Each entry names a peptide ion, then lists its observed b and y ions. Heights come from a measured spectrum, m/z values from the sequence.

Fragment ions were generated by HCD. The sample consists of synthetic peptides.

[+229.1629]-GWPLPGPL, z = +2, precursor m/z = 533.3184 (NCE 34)
229.155 | 100 y2 / 286.176 | 26 y3 / 287.192 | 8 b1 / 383.229 | 58 y4 / 473.271 | 49 b2 / 570.324 | 18 b3 /
683.408 | 81 b4 / 837.482 | 18 b6

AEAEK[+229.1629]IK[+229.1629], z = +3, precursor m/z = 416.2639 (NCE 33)
201.087 | 28 b2 / 272.124 | 4 b3 / 376.276 | 29 y1 / 379.716 | 1 b5^2+ / 423.812 | 31 y3^2+ / 488.334 | 27 y4^2+ /
489.360 | 19 y2 / 523.852 | 100 y5^2+ / 588.374 | 8 y6^2+

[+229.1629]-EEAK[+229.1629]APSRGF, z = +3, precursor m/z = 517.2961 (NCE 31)
166.086 | 11 y1 / 223.108 | 14 y2 / 359.213 | 11 b1 / 379.209 | 2 y3 / 458.779 | 40 b4^2+ / 488.255 | 19 b2 /
494.297 | 100 b5^2+ / 496.298 | 7 y7^2+ / 531.817 | 41 y8^2+ / 542.824 | 4 b6^2+ / 559.292 | 3 b3 / 563.294 | 13 y5 /
586.340 | 26 b7^2+ / 596.338 | 25 y9^2+ / 634.331 | 7 y6

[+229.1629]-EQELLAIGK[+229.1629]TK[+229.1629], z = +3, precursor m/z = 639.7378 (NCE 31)
359.213 | 65 b1 / 376.276 | 43 y1 / 417.794 | 18 y3^2+ / 446.305 | 100 y4^2+ / 477.323 | 56 y2 / 487.271 | 26 b2 /
502.847 | 71 y5^2+ / 538.366 | 67 y6^2+ / 594.908 | 49 y7^2+ / 616.314 | 62 b3 / 651.450 | 71 y8^2+ / 715.971 | 42 y9^2+ /
720.945 | 66 b9^2+ / 729.398 | 73 b4 / 771.469 | 49 b10^2+ / 780.000 | 88 y10^2+ / 842.482 | 58 b5 / 891.603 | 86 y4 /
913.519 | 90 b6 / 1004.687 | 30 y5 / 1026.603 | 40 b7 / 1075.724 | 33 y6 / 1083.625 | 10 b8

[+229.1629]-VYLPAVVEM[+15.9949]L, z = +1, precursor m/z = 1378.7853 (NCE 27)
279.137 | 2 y2 / 329.239 | 11 b1 / 408.180 | 2 y3 / 492.302 | 29 b2 / 507.248 | 2 y4 / 605.386 | 100 b3 /
702.439 | 4 b4 / 773.476 | 27 b5 / 774.407 | 39 y7 / 872.544 | 59 b6 / 887.491 | 7 y8 / 971.613 | 52 b7 /
1050.554 | 6 y9 / 1100.655 | 36 b8 / 1247.691 | 21 b9

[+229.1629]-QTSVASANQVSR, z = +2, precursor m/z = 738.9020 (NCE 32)
175.119 | 33 y1 / 358.229 | 100 b1 / 459.276 | 33 b2 / 645.377 | 33 b4 / 716.414 | 33 b5 / 832.427 | 67 y8 /
1018.528 | 33 y10 / 1119.575 | 100 y11

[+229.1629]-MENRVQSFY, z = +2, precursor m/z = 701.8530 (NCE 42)
182.081 | 28 y1 / 329.150 | 19 y2 / 361.211 | 83 b1 / 380.702 | 47 b4^2+ / 430.237 | 6 b5^2+ / 490.253 | 100 b2 /
494.266 | 9 b6^2+ / 537.782 | 11 b7^2+ / 544.240 | 9 y4 / 604.296 | 62 b3 / 611.316 | 11 b8^2+ / 643.309 | 9 y5 /
760.397 | 9 b4 / 799.410 | 17 y6 / 859.466 | 13 b5 / 913.453 | 51 y7 / 1042.495 | 19 y8

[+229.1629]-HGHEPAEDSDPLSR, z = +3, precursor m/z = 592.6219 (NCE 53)
175.119 | 36 y1 / 184.118 | 9 b1^2+ / 212.629 | 1 b2^2+ / 262.151 | 11 y2 / 281.158 | 10 b3^2+ / 345.680 | 7 b4^2+ /
367.229 | 40 b1 / 375.235 | 3 y3 / 394.206 | 6 b5^2+ / 424.251 | 45 b2 / 472.288 | 100 y4 / 561.310 | 14 b3 /
674.347 | 3 y6 / 690.352 | 4 b4 / 789.374 | 2 y7